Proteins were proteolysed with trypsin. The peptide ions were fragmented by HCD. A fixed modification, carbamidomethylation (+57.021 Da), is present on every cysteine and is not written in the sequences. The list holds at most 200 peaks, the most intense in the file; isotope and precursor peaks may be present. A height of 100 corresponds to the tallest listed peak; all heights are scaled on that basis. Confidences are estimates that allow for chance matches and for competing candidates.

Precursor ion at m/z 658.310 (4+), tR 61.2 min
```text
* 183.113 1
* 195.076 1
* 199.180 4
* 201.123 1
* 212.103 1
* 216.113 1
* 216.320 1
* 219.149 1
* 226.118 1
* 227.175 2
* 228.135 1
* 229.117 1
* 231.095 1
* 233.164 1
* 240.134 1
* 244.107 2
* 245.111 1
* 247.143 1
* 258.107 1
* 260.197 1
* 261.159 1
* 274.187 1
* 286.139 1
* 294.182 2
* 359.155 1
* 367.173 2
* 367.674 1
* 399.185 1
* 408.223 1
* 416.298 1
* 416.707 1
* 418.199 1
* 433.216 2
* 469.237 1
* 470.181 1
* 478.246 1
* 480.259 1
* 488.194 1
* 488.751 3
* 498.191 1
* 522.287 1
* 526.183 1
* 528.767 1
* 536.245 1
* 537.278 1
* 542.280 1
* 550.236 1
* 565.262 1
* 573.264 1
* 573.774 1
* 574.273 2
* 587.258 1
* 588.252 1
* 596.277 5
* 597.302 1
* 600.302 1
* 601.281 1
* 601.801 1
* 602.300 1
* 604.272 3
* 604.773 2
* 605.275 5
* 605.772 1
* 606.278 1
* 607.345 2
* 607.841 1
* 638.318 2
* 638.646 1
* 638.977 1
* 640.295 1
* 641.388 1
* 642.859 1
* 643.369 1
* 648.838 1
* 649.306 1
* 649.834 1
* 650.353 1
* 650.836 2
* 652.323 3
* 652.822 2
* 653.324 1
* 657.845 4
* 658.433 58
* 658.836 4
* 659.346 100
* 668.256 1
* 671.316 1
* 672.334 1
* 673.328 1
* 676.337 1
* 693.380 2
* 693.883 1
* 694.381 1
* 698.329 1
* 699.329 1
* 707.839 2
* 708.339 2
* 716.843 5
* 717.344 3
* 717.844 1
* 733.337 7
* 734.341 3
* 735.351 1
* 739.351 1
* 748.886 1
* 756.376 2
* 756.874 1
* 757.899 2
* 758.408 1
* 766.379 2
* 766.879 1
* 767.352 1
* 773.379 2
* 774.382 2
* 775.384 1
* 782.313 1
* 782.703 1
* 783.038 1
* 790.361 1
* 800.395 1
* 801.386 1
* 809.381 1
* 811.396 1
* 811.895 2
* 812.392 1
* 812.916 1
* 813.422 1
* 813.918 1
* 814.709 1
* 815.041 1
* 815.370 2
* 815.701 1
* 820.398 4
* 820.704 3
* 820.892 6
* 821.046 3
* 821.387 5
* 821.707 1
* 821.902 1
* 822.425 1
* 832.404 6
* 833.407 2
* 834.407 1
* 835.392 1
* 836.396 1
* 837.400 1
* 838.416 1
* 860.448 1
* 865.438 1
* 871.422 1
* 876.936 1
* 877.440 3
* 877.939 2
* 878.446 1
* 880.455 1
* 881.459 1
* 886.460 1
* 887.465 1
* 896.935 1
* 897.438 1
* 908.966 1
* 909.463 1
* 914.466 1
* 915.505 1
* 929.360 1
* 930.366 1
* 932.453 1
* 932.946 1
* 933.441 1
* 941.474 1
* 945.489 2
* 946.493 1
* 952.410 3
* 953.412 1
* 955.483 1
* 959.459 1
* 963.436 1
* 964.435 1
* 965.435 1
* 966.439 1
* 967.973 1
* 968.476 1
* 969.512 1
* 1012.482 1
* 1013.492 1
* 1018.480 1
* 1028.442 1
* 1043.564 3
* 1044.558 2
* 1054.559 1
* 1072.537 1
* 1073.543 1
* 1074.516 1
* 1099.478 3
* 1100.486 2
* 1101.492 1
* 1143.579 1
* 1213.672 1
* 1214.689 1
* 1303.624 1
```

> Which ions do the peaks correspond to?
733.337: y6
832.404: y7
821.387: y22^3+ 13C2
716.843: y12^2+
596.277: y5
717.344: y12^2+ 13C
1099.478: b11
652.323: y11^2+
952.410: b10
734.341: y6 13C
821.046: y22^3+ 13C
820.704: y22^3+
833.407: y7 13C
945.489: y8
707.839: y12-H2O^2+
433.216: y4
766.379: y13^2+
708.339: y12-H2O^2+ 13C
1100.486: b11 13C
367.173: y6^2+
652.822: y11^2+ 13C
1073.543: y9
968.476: y17^2+ 13C
359.155: internal TEQ
953.412: b10 13C
766.879: y13^2+ 13C
717.844: y12^2+ 13C2
601.801: y10^2+
537.278: y9^2+
834.407: y7 13C2
946.493: y8 13C
602.300: y10^2+ 13C
653.324: y11^2+ 13C2
286.139: b3
528.767: y9-NH3^2+
488.194: internal ETEQ
967.973: y17^2+
932.453: y16^2+
367.674: y6^2+ 13C
416.707: y7^2+
1101.492: b11 13C2
959.459: y17-NH3^2+
897.438: y15^2+ 13C
896.935: y15^2+

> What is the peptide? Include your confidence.
GIDSEGHAANFVETEQIVHYSGNR
Match probability: 99%
Likely co-fragmented peptide: GVSSQETAGIGASAHLVNFK [z=3] - y2 294.182, y3 408.223, y8 915.505, y10 1043.564, y12 1213.672